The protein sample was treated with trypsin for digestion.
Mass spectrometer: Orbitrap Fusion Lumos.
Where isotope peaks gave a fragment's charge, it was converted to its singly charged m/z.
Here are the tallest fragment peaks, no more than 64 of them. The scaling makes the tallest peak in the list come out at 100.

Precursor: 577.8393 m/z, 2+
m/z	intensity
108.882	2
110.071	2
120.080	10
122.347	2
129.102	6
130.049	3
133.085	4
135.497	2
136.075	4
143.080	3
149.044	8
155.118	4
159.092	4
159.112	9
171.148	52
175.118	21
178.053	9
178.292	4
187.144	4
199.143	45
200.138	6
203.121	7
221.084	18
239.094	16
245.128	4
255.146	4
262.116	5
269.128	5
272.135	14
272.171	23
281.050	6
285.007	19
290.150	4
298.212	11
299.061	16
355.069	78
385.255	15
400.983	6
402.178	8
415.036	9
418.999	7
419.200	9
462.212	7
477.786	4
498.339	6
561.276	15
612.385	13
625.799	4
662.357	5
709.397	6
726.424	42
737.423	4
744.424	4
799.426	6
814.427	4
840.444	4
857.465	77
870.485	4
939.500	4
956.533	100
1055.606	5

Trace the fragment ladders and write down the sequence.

The precursor, m/z 577.8393 with charge state 2+, has neutral mass 1153.664 Da.

In the y series, reading runs from the C-terminus and begins at water plus a proton (19.018):
y1 175.118: +156.100 = R
y2 272.171: +97.053 = P
y3 385.255: +113.084 = L/I
y4 498.339: +113.084 = L/I
y5 612.385: +114.046 = N
y6 726.424: +114.039 = N
y7 857.465: +131.041 = M
y8 956.533: +99.068 = V
y9 1055.606: +99.073 = V
Delta mass, final y ion to intact peptide (MH+): 99.07 = V

Start at 1.007 (a proton) and follow the b series from the N-terminus:
b2 199.143: +198.136 = a mass that would fit V + V
b3 298.212: +99.069 = V

The matched sequence, VVVMNNILPR, has a theoretical mass of 1153.664 Da. Telling L from I takes more than these masses.

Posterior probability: 99%
Marked peaks: 956.53 = y8, 857.47 = y7, 171.15 = a2, 199.14 = b2, 726.42 = y6, 272.17 = y2, 175.12 = y1, 385.26 = y3, 612.39 = y5, 298.21 = b3, 709.40 = y6-NH3, 498.34 = y4, 1055.61 = y9, 255.15 = y2-NH3, 840.44 = y7-NH3, 939.50 = y8-NH3